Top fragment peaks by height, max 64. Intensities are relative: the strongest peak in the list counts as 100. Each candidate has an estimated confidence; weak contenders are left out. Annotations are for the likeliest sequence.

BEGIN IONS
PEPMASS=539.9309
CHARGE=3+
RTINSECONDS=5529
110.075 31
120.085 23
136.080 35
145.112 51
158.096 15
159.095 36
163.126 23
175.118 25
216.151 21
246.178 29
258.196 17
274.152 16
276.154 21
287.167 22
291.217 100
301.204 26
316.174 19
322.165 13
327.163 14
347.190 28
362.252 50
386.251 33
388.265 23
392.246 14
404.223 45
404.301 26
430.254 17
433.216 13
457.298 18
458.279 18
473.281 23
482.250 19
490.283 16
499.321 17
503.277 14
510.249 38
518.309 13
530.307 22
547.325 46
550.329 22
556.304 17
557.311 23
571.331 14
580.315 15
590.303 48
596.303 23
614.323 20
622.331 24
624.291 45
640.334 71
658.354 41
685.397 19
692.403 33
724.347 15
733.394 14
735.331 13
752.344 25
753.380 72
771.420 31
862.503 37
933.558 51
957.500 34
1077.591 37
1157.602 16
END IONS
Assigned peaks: y1 +R at 175.118, y4 +ASA at 404.223, y5 +W at 590.303, b2 +[iTRAQ4plex]-MA at 347.190, b3 +Y at 510.249, b4 +N at 624.291, b5 +Q at 752.344, a3 at 482.250
Ranked matches:
1. [iTRAQ4plex]-MAYNQLYWASAR [0.99]
Chemical formula: C71[13C]3H108N19[15N]O19S; Monoisotopic mass: 1616.7891 Da; Protein: NAD(P)/FAD-dependent oxidoreductase (DN052_09350, A0A2W1K2S0); Residues: 365-376; Taxon: Acidithiobacillus ferrooxidans; Stretches of unproven order: M1-A2, L6-Y7, A9-A11

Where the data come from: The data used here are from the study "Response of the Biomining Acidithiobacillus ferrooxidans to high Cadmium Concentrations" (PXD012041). Sample from Acidithiobacillus ferrooxidans ATCC 53993. Conditions of this sample: strain: ATCC 53993; material: cells; itraq mix: control (114), adapted to 100 mM CdSO4 (115), 60 min shock in 75 mM CdSO4 (116). The digesting enzyme was trypsin. The measurements were made on TripleTOF 5600.